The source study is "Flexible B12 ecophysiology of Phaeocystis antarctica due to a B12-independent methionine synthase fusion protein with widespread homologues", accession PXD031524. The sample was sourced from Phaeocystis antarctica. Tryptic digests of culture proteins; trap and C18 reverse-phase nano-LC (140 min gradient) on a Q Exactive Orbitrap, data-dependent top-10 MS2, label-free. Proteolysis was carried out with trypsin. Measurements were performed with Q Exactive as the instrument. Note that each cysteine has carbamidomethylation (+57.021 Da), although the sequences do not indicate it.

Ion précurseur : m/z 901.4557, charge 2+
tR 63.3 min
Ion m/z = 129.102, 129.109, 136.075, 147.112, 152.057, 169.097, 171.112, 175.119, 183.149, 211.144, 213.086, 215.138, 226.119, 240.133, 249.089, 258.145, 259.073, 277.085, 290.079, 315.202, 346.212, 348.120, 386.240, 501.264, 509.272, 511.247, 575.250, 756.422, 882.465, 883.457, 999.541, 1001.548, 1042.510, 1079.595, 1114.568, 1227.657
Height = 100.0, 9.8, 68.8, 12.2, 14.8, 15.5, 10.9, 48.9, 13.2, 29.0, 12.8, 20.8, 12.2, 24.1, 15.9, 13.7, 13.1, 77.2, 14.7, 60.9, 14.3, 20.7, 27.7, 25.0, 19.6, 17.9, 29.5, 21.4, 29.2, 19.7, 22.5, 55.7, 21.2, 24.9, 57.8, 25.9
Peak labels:
129.102,y1-H2O
147.112,y1
169.097,internal AP
213.086,b2-CH4SO
240.133,internal APA
249.089,a2
259.073,b2-H2O
277.085,b2
315.202,y3
348.120,b3
386.240,y4
501.264,y5
511.247,b5-CH4SO
575.250,b5
756.422,y8
999.541,y11
1114.568,y12
1227.657,y13
First choice: M[Oxidation]EANLIDSGVGVVDAPAK
Reliability: 99%
Modifications: oxidation on M1
Elemental formula: C76H128N20O28S
Monoisotopic mass: 1800.8928 Da
Bond coverage: 10 of 17
Protein match: Translation initiation factor IF-3 (PANT1444_LOCUS15482, A0A7S0F4E2)
Protein positions: 216-233
Taxon: Phaeocystis antarctica
Observed mass: 1800.897 Da
Residues whose order the peaks leave open: M1-E2, N4-L5, S8-V10, G11-V13, P16-A17